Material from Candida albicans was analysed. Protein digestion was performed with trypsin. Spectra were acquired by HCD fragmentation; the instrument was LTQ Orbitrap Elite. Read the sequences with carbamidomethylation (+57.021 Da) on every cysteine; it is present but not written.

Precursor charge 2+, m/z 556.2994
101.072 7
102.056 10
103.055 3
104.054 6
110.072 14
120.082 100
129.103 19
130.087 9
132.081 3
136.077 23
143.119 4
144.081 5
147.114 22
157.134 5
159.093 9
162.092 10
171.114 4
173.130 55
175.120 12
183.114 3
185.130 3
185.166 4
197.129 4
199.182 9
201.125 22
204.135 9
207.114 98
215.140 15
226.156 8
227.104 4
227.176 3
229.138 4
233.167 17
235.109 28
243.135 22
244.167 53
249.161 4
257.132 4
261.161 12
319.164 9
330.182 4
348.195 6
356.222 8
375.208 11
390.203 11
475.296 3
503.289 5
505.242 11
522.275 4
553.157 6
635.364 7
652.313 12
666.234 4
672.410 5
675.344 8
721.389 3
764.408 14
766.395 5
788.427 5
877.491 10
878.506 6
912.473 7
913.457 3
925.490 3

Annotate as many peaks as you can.
imm. E = 102.06; imm. M = 104.05; imm. F = 120.08; y1-18 = 129.10; y1-17 = 130.09; y1 = 147.11; a2 = 207.11; int. IE-28 = 215.14; y2-18 = 226.16; int. FI-28 = 233.17; b2 = 235.11; int. IE = 243.14; y2 = 244.17; int. FI = 261.16; b3-18 = 330.18; b3 = 348.20; int. IEL = 356.22; y3 = 375.21; int. FIE = 390.20; int. FIEL = 503.29; y4 = 522.28; y5 = 635.36; y6 = 764.41; y7 = 877.49

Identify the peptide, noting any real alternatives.
SFIELFMPK
Match probability: 99%

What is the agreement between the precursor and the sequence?
The error is +5.3 ppm relative to the theoretical m/z of 556.2965.

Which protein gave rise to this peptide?
Methylenetetrahydrofolate reductase (NAD(P)H) (CAALFM_C210460CA, Q5A5S8), residues 509 to 517.

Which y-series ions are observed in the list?
y1, y2, y3, y4, y5, y6 and y7.